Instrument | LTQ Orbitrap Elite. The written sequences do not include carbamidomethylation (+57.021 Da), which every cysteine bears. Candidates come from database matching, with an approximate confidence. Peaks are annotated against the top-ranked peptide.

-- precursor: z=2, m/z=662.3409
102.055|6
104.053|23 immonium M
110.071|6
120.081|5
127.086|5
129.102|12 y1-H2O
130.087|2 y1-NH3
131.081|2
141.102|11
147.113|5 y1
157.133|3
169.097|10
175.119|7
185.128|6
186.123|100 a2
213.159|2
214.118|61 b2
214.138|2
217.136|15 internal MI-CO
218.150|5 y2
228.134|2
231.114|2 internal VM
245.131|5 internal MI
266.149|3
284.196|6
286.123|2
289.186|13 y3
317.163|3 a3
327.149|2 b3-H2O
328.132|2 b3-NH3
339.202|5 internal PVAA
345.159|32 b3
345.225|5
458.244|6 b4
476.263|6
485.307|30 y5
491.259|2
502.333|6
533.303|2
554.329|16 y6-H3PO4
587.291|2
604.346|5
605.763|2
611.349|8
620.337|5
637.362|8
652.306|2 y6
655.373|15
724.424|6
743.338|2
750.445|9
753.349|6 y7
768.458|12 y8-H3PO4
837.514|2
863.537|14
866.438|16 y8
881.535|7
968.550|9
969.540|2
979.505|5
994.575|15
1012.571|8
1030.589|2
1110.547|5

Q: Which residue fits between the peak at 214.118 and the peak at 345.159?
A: The interval measures 131.041 and matches methionine (M), residue mass 131.040.

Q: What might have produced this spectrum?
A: NVMILTS[Phospho]PVAAK (confidence 99%)

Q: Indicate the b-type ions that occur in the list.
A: b2, b3 and b4.

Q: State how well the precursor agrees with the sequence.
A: The calculated value is m/z 662.3407, and the resulting error is +0.2 ppm.